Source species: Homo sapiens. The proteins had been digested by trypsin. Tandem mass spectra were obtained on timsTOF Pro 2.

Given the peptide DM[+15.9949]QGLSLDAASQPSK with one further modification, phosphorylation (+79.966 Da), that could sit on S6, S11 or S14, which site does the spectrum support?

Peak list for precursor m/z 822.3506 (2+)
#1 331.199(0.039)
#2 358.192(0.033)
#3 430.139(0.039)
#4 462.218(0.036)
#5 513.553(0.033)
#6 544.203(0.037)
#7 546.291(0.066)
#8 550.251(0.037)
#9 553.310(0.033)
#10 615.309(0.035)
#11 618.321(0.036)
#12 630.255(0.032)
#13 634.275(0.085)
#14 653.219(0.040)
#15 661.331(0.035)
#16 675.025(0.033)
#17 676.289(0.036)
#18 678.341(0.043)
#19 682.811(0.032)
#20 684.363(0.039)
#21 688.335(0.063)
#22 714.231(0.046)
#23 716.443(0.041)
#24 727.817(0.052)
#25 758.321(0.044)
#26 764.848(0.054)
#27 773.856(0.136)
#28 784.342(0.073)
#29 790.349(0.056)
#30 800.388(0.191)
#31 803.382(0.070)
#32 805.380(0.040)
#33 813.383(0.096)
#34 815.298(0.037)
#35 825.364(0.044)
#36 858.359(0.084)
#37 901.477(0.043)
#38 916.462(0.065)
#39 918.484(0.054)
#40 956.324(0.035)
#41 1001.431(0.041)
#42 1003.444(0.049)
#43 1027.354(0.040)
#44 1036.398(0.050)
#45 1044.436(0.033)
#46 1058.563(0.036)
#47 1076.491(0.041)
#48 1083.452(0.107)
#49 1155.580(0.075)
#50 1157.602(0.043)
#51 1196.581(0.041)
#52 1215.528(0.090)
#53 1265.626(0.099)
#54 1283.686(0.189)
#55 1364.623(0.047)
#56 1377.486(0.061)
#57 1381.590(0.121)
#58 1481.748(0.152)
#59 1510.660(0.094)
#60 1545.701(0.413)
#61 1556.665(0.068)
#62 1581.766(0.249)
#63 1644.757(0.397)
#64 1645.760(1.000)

With the modification at S6, the peptide reads DM[+15.9949]QGLS[+79.9663]LDAASQPSK. What is seen for y5 at 546.291, y8 at 803.382 and y9 at 916.462 fits S6 and does not fit S11. Evidence: y5 at 546.291, y8 at 803.382 and y9 at 916.462. Fits S6. Does not fit S14.

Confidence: very strong, 99%
Fragment matches:
  331.199 y3
  546.291 y5
  803.382 y8
  916.462 y9
  1083.452 y10
  764.848 y14²⁺
  956.324 b8
  1027.354 b9
  1155.580 y12-H3PO4
  1364.623 y13-NH3
  682.811 y13-NH3²⁺
  1510.660 y14-H2O
  430.139 b4-H2O
  544.203 b5-NH3
  630.255 b6-H3PO4
  858.359 b8-H3PO4
  1215.528 b12-H3PO4
  790.349 precursor-CH4SO²⁺